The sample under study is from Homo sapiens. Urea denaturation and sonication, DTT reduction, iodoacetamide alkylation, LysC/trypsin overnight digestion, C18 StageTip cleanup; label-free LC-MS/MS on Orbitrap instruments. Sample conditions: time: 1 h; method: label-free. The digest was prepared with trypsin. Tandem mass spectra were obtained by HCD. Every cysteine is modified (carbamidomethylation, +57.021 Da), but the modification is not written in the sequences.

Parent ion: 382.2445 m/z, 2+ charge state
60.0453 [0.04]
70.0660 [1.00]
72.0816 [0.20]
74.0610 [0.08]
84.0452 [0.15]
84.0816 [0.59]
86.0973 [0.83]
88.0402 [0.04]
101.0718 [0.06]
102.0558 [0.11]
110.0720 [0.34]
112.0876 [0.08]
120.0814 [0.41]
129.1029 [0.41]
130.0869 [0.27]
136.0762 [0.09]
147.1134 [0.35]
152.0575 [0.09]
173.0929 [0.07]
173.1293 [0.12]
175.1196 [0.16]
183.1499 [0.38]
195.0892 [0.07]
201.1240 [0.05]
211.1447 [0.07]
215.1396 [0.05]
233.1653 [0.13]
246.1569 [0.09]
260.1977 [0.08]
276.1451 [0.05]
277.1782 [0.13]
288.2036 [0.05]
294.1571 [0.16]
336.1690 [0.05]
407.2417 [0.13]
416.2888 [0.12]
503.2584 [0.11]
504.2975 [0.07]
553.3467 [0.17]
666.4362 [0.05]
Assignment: PLHGVLK
Posterior probability: 98%
Could also be: n/a
Formula: C36H62N10O8
Error: -1.0 ppm
Matched intensity: 72%
Backbone bonds with an ion: 5 of 6
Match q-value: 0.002
Taxon: Homo sapiens
Order not fixed by the main ion series: G4-V5
Peak identities:
m/z 147.11: y1
m/z 260.20: y2
m/z 416.29: y4
m/z 553.35: y5
m/z 277.18: y5++
m/z 666.44: y6
m/z 211.14: b2
m/z 504.30: b5
m/z 129.10: y1-H2O
m/z 130.09: y1-NH3
m/z 183.15: a2
m/z 195.09: int(HG)
m/z 294.16: int(HGV)
m/z 407.24: int(LHGV)
m/z 70.07: Imm-P
m/z 72.08: Imm-V
m/z 84.08: Imm-K-NH3
m/z 86.10: Imm-L/I
m/z 110.07: Imm-H